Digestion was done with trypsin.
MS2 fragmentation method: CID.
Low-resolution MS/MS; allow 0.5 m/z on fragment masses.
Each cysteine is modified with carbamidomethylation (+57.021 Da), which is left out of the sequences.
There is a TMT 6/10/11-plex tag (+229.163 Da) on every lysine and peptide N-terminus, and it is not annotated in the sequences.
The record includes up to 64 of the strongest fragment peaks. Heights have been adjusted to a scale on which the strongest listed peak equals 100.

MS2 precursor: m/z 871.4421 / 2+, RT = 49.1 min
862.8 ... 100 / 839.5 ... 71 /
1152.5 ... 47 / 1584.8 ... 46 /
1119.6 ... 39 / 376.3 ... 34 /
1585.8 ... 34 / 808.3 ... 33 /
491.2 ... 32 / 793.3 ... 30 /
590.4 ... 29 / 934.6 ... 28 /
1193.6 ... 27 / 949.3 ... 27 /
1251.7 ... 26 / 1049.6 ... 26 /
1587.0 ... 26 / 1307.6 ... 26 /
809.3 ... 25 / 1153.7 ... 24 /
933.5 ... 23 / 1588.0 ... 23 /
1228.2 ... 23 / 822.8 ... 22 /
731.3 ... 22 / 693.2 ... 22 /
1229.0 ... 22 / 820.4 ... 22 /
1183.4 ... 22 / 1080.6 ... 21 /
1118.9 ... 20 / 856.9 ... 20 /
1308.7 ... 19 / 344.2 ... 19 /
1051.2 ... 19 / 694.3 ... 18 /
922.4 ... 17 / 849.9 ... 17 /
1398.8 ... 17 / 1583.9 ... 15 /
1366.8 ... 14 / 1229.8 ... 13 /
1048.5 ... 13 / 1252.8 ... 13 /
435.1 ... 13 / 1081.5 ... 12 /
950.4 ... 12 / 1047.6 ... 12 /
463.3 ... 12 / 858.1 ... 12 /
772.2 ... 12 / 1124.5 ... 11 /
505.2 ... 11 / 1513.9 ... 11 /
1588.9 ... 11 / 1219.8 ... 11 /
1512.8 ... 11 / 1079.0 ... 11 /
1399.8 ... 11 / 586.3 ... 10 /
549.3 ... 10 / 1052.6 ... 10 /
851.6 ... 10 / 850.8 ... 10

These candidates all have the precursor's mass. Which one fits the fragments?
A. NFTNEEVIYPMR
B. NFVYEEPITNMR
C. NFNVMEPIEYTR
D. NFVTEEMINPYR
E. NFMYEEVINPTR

NFVTEEMINPYR, choice D.

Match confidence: firm
What each peak is:
862.8,parent-H2O++
1152.5,y9
491.2,b2
793.3,y6
590.4,b3
1193.6,b8
949.3,b6
1251.7,y10
1307.6,b9
1153.7,y9 iso1
820.4,b5
1080.6,b7
1308.7,b9 iso1
344.2,b1
922.4,y7
1398.8,y11
1252.8,y10 iso1
435.1,y3
1081.5,b7 iso1
950.4,b6 iso1
463.3,a2
1399.8,y11 iso1
549.3,y4